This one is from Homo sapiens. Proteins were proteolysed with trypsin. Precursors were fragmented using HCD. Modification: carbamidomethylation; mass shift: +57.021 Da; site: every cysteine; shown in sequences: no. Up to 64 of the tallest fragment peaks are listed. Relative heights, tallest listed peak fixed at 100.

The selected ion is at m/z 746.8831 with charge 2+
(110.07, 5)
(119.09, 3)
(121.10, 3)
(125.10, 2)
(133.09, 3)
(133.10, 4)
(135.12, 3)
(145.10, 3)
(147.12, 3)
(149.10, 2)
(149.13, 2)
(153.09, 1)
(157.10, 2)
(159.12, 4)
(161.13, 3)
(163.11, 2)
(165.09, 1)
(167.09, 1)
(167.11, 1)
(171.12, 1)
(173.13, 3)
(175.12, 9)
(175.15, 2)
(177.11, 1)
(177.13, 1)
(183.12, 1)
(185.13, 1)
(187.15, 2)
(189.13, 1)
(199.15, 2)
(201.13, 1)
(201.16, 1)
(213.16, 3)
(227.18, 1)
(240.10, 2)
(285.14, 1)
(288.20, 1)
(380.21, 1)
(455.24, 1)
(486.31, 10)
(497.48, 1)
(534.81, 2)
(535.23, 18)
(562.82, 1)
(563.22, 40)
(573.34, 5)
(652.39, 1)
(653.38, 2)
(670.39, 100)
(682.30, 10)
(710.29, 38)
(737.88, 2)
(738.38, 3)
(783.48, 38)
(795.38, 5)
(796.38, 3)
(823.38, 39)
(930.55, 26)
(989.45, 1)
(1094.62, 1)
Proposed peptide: [Gln->pyro-Glu]-QQEGHFLPSPTLR
Confidence in the match: very high
Chemical formula: C67H101N19O20 | Share of listed intensity explained: 82% | Cleavages seen: 9 of 12 | Species: Homo sapiens | Measured neutral mass: 1491.752 Da
Annotation:
110.07 imm(H)
175.12 y1
240.10 b2
285.14 int HF
288.20 y2
455.24 int GHFL
486.31 y4
535.23 a5
562.82 y10++
563.22 b5
573.34 y5
652.39 y6-H2O
670.39 y6
682.30 a6
710.29 b6
737.88 p-H2O++
738.38 p-H2O++ 13C
783.48 y7
795.38 a7
823.38 b7
930.55 y8
989.45 b9-H2O